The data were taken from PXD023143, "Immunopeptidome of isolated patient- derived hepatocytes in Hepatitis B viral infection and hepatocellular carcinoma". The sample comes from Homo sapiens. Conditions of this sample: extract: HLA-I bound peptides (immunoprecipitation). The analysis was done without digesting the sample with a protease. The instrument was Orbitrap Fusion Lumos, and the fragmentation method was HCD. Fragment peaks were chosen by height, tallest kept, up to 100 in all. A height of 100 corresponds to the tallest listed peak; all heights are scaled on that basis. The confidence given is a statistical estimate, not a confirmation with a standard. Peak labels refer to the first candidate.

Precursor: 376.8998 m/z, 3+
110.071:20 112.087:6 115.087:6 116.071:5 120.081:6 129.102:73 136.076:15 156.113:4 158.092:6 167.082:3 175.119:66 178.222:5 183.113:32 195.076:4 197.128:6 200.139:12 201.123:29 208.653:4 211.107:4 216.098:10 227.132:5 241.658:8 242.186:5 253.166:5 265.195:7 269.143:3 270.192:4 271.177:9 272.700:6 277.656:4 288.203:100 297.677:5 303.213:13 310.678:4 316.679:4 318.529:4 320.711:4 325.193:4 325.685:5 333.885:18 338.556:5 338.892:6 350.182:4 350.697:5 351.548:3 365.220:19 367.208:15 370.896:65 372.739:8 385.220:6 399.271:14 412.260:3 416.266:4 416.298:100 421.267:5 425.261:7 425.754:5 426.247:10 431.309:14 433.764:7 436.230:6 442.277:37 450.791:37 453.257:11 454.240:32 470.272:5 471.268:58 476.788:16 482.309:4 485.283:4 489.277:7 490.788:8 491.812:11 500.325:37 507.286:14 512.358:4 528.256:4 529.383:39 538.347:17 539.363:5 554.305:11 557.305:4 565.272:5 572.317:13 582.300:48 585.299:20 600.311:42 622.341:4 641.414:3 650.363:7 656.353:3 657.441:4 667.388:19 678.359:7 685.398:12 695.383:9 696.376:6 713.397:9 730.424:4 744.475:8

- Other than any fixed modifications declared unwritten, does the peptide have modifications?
  No modification to report.

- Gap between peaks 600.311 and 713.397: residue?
  The difference is 113.086, which corresponds to leucine or isoleucine (L/I), residue mass 113.084.

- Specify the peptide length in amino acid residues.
  9 residues in total.

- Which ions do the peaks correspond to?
  112.087 -> immonium R-NH3, 158.092 -> y1-NH3, 175.119 -> y1, 200.139 -> y3-NH3++, 201.123 -> a2, 208.653 -> y3++, 211.107 -> b2-H2O, 216.098 -> SQ internal, 242.186 -> LK internal, 265.195 -> y4++, 270.192 -> y2-H2O, 271.177 -> y2-NH3, 288.203 -> y2, 320.711 -> y5-NH3++, 333.885 -> y8+++, 367.208 -> b3-H2O, 370.896 -> prec-H2O+++, 372.739 -> y6++, 385.220 -> b3, 399.271 -> y3-NH3, 416.298 -> y3, 442.277 -> y7-NH3++, 450.791 -> y7++, 454.240 -> b4-H2O, 471.268 -> VRSQ internal, 485.283 -> RSQL internal, 491.812 -> y8-NH3++, 500.325 -> y8++, 512.358 -> y4-NH3, 529.383 -> y4, 572.317 -> a5, 582.300 -> b5-H2O, 600.311 -> b5, 657.441 -> y5, 685.398 -> a6, 695.383 -> b6-H2O, 713.397 -> b6, 744.475 -> y6

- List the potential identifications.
  1. EVRSQLKLR (almost certain, 99%)